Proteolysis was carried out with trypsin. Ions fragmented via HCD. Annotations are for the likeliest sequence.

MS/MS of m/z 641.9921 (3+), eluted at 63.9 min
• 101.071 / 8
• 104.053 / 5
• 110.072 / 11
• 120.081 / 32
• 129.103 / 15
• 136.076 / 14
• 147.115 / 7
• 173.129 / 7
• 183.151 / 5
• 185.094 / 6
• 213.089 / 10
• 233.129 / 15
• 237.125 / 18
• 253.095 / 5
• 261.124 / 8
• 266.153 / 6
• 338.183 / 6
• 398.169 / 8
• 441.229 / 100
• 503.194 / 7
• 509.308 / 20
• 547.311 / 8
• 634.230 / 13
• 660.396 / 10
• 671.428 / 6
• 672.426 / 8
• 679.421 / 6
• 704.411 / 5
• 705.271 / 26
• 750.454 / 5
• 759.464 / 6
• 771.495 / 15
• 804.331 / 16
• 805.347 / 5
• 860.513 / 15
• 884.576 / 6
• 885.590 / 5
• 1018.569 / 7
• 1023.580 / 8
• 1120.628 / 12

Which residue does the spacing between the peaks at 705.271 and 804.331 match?
They sit 99.060 apart, and that matches valine (V) (residue mass 99.068).

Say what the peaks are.
y(1) +K: 147.115
y(5): 547.311
y(6) +I: 660.396
y(7) +V: 759.464
y(8) +T: 860.513
y(9) +Y: 1023.580
y(10) +P: 1120.628
b(2) +HD: 253.095
b(4) +SY: 503.194
b(5) +M: 634.230
b(6) +A: 705.271
b(7) +V: 804.331
y(1)-H2O: 129.103
Imm-M: 104.053
Imm-H: 110.072
Imm-Y: 136.076

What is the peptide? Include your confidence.
HDSYMAVPYTVITEGIK
Confidence: near certain
Could also be: none

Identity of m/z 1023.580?
Assignment for m/z 1023.580: y(9), i.e. the last 9 residues (YTVITEGIK), charge 1+.